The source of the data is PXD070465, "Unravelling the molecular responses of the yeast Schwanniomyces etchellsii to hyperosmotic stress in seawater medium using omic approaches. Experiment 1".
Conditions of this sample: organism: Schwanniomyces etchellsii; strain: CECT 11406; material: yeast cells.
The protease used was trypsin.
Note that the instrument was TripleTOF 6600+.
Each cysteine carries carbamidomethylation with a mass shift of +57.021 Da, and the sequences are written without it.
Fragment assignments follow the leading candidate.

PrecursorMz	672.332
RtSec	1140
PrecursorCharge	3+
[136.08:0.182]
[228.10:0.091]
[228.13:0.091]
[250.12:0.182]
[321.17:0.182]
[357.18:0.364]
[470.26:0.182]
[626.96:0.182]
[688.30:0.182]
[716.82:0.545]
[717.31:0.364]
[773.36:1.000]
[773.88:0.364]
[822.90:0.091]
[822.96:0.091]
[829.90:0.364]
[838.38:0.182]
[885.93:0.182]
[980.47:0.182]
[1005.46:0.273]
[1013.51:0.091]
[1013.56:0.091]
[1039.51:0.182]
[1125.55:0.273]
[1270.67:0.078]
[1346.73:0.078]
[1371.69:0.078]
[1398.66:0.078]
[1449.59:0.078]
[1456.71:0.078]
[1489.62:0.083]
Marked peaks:
- y12^2, 688.30
- y13^2, 716.82
- y14^2, 773.36
- y15^2, 829.90
- b3, 357.18
- b4, 470.26
- int(VQ), 228.13
Call: [Acetyl]-SVQILGDQATEERGENAR
Assignment confidence: 60%
Could also be: other - 40%
Neutral mass: 2013.974 Da